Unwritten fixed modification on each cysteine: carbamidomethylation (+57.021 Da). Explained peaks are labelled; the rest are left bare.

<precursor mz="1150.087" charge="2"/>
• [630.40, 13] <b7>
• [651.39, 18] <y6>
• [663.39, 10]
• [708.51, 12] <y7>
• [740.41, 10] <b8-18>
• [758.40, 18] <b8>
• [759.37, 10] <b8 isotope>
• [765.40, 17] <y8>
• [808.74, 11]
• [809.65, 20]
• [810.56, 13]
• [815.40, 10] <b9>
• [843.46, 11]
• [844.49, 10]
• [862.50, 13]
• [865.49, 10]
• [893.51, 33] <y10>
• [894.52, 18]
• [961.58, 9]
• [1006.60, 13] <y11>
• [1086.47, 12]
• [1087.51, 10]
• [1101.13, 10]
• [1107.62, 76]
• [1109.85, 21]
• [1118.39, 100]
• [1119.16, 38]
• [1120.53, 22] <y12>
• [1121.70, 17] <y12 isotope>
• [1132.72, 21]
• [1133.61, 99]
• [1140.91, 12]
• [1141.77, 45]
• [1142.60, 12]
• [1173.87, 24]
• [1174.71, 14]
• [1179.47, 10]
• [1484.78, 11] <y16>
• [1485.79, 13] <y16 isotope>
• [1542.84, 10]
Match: GPM[Oxidation]TGGIQGPGPINIGAGGPPQGPR (probable)
Matched intensity: 25%
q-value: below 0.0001
Source protein: Cleavage stimulation factor subunit 2 tau variant (CSTF2T, Q9H0L4)
Residues: 469-493
Stretches of unproven order: G1-I7, P10-I13, G16-A17, P20-R25

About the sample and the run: The sample material stems from Homo sapiens. Protein digestion was performed with trypsin. MS2 spectra: HCD, acquired on Orbitrap Fusion Lumos. Low-resolution MS/MS; allow 0.5 m/z on fragment masses.